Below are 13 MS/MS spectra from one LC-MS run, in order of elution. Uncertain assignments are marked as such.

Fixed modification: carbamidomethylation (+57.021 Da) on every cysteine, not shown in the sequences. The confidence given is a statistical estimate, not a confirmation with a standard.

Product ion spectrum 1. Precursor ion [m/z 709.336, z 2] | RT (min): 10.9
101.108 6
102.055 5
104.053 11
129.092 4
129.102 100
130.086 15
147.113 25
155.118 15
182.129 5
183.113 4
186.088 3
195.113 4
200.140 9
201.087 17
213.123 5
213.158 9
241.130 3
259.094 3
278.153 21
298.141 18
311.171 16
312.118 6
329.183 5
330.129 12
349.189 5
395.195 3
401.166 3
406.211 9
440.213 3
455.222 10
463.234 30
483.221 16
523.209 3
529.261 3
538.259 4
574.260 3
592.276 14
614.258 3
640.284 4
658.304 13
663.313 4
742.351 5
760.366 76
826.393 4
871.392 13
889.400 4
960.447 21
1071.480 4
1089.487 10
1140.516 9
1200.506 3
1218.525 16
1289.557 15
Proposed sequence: no peptide assigned
Observed mass: 1416.657 Da

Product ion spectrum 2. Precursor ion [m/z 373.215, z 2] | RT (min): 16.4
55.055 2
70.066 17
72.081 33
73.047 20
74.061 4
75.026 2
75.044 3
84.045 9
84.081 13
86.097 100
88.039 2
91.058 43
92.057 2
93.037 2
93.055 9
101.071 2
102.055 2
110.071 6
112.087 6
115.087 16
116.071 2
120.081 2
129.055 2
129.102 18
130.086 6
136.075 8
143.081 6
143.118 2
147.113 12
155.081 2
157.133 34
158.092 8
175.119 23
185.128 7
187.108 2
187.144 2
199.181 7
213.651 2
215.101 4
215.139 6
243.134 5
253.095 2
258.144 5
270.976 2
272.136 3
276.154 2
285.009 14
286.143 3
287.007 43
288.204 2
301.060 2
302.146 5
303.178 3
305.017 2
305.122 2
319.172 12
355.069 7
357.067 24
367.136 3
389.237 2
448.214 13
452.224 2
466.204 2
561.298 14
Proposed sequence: AIIESGR (possible, 60%)
Observed mass: 744.415 Da
Matched peaks: [(175.119, "y1"), (319.172, "y3"), (448.214, "y4"), (561.298, "y5"), (185.128, "b2"), (158.092, "y1-NH3"), (302.146, "y3-NH3"), (157.133, "a2"), (84.045, "imm(E-H2O)"), (86.097, "imm(L/I)"), (102.055, "imm(E)"), (112.087, "imm(R-NH3)")]

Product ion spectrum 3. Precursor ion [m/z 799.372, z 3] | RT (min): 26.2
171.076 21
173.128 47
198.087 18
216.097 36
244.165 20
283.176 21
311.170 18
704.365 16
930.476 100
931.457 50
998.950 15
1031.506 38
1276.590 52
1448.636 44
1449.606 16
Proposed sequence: GASIAGTSTTTGDGGMTPEERGQSK (possible, 60%); alternatively GASLAGTSTTTGDGGMTPEERGQSK (unlikely, 30%)
These differ only by I and L, which have the same mass.
Observed mass: 2395.094 Da
Matched peaks, assuming the first: [(704.365, "y6"), (1031.506, "y9"), (1276.590, "y12"), (1448.636, "y14"), (998.950, "y20++"), (216.097, "b3"), (198.087, "b3-H2O"), (311.170, "b4-H2O")]

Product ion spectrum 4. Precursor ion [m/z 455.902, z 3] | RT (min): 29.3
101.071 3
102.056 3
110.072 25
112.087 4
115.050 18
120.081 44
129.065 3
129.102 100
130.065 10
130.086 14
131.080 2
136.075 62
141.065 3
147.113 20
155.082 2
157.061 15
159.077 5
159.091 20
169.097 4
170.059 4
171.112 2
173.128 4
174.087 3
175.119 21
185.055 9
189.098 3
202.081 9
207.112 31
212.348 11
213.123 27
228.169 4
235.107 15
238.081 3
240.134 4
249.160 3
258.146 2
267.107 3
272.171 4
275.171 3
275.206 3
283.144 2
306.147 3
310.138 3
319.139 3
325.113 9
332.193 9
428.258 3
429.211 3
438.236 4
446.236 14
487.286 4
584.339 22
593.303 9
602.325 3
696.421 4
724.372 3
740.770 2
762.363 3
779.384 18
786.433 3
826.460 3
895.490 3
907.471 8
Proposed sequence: SNGTVKWFNGQK (confident, 99%)
Theoretical neutral mass: 1364.6837 Da
Share of listed intensity explained: 44%
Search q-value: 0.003
From protein: Cold-shock DNA-binding protein family (SAMN04488557_2673, A0A1I7NPY7)
Location: 2-13
Observed mass: 1364.684 Da
Matched peaks: [(147.113, "y1"), (275.171, "y2"), (332.193, "y3"), (446.236, "y4"), (593.303, "y5"), (779.384, "y6"), (907.471, "y7"), (202.081, "b2"), (129.102, "y1-H2O"), (130.086, "y1-NH3"), (258.146, "y2-NH3"), (429.211, "y4-NH3"), (762.363, "y6-NH3"), (185.055, "b2-NH3"), (174.087, "a2"), (319.139, "internal-FNG"), (101.071, "imm(Q)"), (120.081, "imm(F)"), (159.091, "imm(W)")]

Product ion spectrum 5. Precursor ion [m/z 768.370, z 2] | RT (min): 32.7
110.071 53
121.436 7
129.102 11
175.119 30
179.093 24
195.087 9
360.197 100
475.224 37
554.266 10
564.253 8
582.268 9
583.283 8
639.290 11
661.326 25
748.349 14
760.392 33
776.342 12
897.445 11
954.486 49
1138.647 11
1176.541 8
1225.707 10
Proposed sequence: not identified
Observed mass: 1534.725 Da

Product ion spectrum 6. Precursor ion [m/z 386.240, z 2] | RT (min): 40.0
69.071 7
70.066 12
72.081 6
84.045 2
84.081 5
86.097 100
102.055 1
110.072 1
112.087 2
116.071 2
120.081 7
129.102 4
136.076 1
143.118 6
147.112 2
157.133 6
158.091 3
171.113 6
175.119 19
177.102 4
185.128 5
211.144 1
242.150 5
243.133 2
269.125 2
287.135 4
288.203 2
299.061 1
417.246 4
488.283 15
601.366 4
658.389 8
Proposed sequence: IAVALER (likely, 65%); alternatively LGAIELR (unlikely, 15%)
The fragments do not clearly separate these candidates.
Observed mass: 770.465 Da
Matched peaks, assuming the first: [(175.119, "y1"), (417.246, "y3"), (488.283, "y4"), (658.389, "y6"), (185.128, "b2"), (158.091, "y1-NH3"), (287.135, "y2-NH3"), (157.133, "a2"), (143.118, "internal-AV-CO"), (171.113, "internal-AV"), (242.150, "internal-AVA"), (243.133, "internal-LE"), (72.081, "imm(V)"), (84.045, "imm(E-H2O)"), (86.097, "imm(L/I)"), (102.055, "imm(E)"), (112.087, "imm(R-NH3)")]

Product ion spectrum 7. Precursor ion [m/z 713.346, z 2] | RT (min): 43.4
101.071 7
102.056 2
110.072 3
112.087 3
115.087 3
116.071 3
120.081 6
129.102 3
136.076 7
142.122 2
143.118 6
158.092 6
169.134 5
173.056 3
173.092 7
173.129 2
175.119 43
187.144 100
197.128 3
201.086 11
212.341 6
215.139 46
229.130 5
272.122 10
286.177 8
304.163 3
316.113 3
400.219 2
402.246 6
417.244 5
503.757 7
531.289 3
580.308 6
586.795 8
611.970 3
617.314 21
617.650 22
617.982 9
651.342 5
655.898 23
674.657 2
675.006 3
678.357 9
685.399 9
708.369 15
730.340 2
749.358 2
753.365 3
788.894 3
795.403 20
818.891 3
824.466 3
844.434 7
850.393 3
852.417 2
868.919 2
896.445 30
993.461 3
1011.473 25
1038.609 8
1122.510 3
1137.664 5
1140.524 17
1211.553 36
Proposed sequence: TLAEDTSGDFLEK (probable, 90%)
Theoretical neutral mass: 1424.6671 Da
Share of listed intensity explained: 51%
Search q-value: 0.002
From protein: Molybdenum cofactor biosynthesis protein B (SAMN04488557_2851, A0A1I7NQB9)
Location: 25-37
Observed mass: 1424.677 Da
Matched peaks: [(651.342, "y5"), (708.369, "y6"), (795.403, "y7"), (896.445, "y8"), (1011.473, "y9"), (1140.524, "y10"), (1211.553, "y11"), (215.139, "b2"), (286.177, "b3"), (129.102, "y1-H2O"), (993.461, "y9-H2O"), (1122.510, "y10-H2O"), (197.128, "b2-H2O"), (187.144, "a2"), (173.056, "internal-GD"), (102.056, "imm(E)"), (120.081, "imm(F)")]

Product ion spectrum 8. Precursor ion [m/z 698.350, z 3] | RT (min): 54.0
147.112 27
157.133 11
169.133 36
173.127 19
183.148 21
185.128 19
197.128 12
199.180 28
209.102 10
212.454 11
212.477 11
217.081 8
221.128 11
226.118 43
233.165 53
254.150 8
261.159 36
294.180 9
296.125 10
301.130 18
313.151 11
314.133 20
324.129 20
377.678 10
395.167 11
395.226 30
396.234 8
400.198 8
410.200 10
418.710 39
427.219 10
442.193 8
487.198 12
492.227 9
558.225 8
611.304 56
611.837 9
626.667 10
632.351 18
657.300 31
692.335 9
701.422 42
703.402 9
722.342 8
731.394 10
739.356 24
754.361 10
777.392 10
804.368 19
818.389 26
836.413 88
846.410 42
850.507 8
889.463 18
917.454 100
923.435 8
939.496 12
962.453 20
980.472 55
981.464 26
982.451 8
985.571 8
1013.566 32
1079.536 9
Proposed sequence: none found
Observed mass: 2092.028 Da

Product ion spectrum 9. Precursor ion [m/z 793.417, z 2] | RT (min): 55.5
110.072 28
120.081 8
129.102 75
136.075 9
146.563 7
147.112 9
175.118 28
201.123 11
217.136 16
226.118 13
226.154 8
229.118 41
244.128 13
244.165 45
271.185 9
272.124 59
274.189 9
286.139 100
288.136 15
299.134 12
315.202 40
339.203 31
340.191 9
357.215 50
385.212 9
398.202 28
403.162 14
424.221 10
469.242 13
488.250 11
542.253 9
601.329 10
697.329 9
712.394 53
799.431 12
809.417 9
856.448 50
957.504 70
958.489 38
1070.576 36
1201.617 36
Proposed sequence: no reliable match
Observed mass: 1584.819 Da

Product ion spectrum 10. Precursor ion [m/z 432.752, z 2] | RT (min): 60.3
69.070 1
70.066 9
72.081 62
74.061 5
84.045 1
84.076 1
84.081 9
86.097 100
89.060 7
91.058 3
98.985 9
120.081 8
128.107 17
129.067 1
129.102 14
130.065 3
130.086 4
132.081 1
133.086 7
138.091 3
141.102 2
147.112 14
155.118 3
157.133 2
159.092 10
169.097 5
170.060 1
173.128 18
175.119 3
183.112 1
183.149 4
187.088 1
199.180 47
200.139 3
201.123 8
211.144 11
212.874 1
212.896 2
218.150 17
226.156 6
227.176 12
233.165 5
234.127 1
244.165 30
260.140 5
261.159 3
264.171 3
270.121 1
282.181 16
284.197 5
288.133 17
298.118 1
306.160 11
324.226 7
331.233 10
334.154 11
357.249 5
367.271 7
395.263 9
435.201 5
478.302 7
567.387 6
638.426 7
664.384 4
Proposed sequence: VTWFIAK (probable, 85%)
Theoretical neutral mass: 863.4905 Da
Share of listed intensity explained: 57%
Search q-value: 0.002
From protein: Glutamate 5-kinase (proB, A0A1I7MTP0)
Location: 269-275
Observed mass: 863.489 Da
Matched peaks: [(147.112, "y1"), (218.150, "y2"), (331.233, "y3"), (478.302, "y4"), (664.384, "y5"), (201.123, "b2"), (129.102, "y1-H2O"), (130.086, "y1-NH3"), (200.139, "y2-H2O"), (183.112, "b2-H2O"), (173.128, "a2"), (233.165, "internal-FI-CO"), (260.140, "internal-TW-CO"), (261.159, "internal-FI"), (270.121, "internal-TW-H2O"), (288.133, "internal-TW"), (306.160, "internal-WF-CO"), (334.154, "internal-WF"), (435.201, "internal-TWF"), (72.081, "imm(V)"), (74.061, "imm(T)"), (84.081, "imm(K-NH3)"), (86.097, "imm(L/I)"), (120.081, "imm(F)"), (159.092, "imm(W)")]

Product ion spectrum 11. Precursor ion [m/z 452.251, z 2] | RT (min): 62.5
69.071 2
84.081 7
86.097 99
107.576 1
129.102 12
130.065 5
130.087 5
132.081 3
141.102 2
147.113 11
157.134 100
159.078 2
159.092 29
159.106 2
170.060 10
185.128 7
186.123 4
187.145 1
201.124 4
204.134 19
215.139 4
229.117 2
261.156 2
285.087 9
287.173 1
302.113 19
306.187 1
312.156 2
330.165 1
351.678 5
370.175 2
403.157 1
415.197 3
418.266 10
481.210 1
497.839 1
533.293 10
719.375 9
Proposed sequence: AIWDITGK (probable, 85%)
Theoretical neutral mass: 902.4862 Da
Share of listed intensity explained: 90%
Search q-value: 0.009
From protein: Crotonyl-CoA reductase (HYPDE_23643, N0AZ60)
Location: 323-330
Observed mass: 902.487 Da
Matched peaks: [(147.113, "y1"), (204.134, "y2"), (418.266, "y4"), (533.293, "y5"), (719.375, "y6"), (185.128, "b2"), (129.102, "y1-H2O"), (130.087, "y1-NH3"), (186.123, "y2-H2O"), (287.173, "y3-H2O"), (201.124, "y4-NH3++"), (351.678, "y6-NH3++"), (157.134, "a2"), (159.078, "internal-TG"), (187.145, "internal-IT-CO"), (215.139, "internal-IT"), (229.117, "internal-DI"), (302.113, "internal-WD"), (312.156, "internal-DIT-H2O"), (330.165, "internal-DIT"), (415.197, "internal-IWD"), (84.081, "imm(K-NH3)"), (86.097, "imm(L/I)"), (159.092, "imm(W)")]

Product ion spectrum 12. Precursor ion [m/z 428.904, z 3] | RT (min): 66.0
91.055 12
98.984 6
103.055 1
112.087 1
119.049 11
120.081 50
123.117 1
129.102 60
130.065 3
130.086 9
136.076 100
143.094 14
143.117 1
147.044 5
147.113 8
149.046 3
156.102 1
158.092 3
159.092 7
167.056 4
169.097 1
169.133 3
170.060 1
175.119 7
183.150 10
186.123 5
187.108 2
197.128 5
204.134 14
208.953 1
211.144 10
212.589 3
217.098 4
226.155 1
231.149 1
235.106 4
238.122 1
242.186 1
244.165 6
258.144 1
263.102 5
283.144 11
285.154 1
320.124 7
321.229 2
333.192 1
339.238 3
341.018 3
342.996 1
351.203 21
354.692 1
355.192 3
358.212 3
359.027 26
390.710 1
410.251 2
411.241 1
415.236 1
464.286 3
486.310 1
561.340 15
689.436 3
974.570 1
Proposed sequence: YFDGLKPIFGK (confident, 99%)
Theoretical neutral mass: 1283.6914 Da
Share of listed intensity explained: 71%
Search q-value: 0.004
From protein: Cytochrome P450 (SAMN04488557_2831, A0A1I7NQ83)
Location: 79-89
Observed mass: 1283.690 Da
Matched peaks: [(147.113, "y1"), (204.134, "y2"), (351.203, "y3"), (464.286, "y4"), (561.340, "y5"), (689.436, "y6"), (974.570, "y9"), (129.102, "y1-H2O"), (130.086, "y1-NH3"), (186.123, "y2-H2O"), (187.108, "y2-NH3"), (333.192, "y3-H2O"), (283.144, "a2"), (183.150, "internal-PI-CO"), (211.144, "internal-PI"), (226.155, "internal-KP"), (235.106, "internal-FD-CO"), (242.186, "internal-LK"), (263.102, "internal-FD"), (320.124, "internal-FDG"), (339.238, "internal-LKP"), (358.212, "internal-PIF"), (415.236, "internal-PIFG"), (486.310, "internal-KPIF"), (120.081, "imm(F)"), (136.076, "imm(Y)")]

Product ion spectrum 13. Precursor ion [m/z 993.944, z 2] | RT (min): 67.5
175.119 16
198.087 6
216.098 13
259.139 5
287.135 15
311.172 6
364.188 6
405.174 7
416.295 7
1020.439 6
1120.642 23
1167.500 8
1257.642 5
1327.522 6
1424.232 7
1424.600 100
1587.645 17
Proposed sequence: ASGALYPCFETEEELDR (confident, 99%)
Theoretical neutral mass: 1985.8677 Da
Share of listed intensity explained: 76%
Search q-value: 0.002
From protein: Glutamate--tRNA ligase (gltX, A0A1I7NWT8)
Location: 90-106
Observed mass: 1985.873 Da
Matched peaks: [(175.119, "y1"), (1020.439, "y8"), (1167.500, "y9"), (1327.522, "y10"), (1424.600, "y11"), (1587.645, "y12"), (216.098, "b3"), (287.135, "b4"), (198.087, "b3-H2O"), (259.139, "a4")]

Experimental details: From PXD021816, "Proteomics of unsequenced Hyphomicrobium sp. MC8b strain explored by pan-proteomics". Sample: Hyphomicrobium sp. MC8b. Sample details: strain: MC8b; material: cells; medium: mineral minimal medium; time: exponential phase; genome: PRJEB40967. Protease for the digest: trypsin. The peptides were measured on Q Exactive HF.